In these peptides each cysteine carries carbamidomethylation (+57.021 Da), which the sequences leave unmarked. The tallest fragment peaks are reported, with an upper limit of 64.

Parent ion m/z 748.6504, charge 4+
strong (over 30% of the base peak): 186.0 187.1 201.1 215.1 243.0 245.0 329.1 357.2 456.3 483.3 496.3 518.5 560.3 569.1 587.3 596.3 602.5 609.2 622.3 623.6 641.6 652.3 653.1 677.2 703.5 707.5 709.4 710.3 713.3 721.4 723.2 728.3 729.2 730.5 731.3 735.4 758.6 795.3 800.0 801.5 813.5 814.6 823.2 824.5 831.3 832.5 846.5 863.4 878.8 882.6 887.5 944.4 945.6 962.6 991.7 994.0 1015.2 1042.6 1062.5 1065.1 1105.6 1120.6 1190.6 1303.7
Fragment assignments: 887.5 = y15^2+ | 1105.6 = b10 | 758.6 = y13^2+ | 596.3 = y5 | 1190.6 = y10 | 1065.1 = y19^2+ | 823.2 = y14^2+ | 622.3 = b5 | 1062.5 = y9 | 863.4 = b7 | 735.4 = b6 | 1303.7 = y11 | 483.3 = y4
Leading candidate: K[Label:13C(6)15N(2)]LEDQLQGGQLEEVILQAEHELNLAR[Label:13C(6)15N(4)], probability 0.99
PTMs: a heavy SILAC label on K1 and a heavy SILAC label on R26
Formula: C116[13C]12H213N31[15N]6O44
Precursor mass error: -2.2 ppm
Matched intensity: 25%
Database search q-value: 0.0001
Precursor neutral mass: 2990.572 Da

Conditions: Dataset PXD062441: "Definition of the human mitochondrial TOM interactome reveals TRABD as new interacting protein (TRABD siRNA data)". Sample: Homo sapiens. Sample details: strain: HEK293 Flp-In T-REx; material: whole cell lysate; medium: SILAC DMEM high glucose with 10% dialyzed FBS; time: 72 h after siRNA transfection; silac mix: TRABD siRNA versus non-targeting siRNA. Protease used: trypsin. Fragmentation: HCD; instrument: Orbitrap Ascend. Fragment masses are of low resolution, good to about 0.5 m/z.